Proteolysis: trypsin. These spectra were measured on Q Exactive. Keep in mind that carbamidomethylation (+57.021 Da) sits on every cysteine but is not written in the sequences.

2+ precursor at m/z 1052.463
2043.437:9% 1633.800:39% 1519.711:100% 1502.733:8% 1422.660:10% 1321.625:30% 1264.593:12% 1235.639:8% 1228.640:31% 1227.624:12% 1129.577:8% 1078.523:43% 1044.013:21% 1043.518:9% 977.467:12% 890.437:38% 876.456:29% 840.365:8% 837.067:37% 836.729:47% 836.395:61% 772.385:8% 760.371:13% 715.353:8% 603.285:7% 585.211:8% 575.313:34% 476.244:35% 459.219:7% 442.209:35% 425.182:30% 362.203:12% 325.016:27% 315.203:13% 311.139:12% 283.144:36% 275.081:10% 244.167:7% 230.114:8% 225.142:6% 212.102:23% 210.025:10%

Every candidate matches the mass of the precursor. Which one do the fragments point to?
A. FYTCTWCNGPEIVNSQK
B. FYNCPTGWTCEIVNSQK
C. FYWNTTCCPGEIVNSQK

Choice B (FYNCPTGWTCEIVNSQK).

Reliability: 99%
Identified fragments: 362.203 -> y3, 476.244 -> y4, 575.313 -> y5, 977.467 -> y8, 1078.523 -> y9, 1264.593 -> y10, 1321.625 -> y11, 1422.660 -> y12, 1519.711 -> y13, 760.371 -> y13(2+), 840.365 -> y14(2+), 311.139 -> b2, 425.182 -> b3, 585.211 -> b4, 459.219 -> y4-17, 283.144 -> a2, 275.081 -> int. NC, 442.209 -> int. PTGW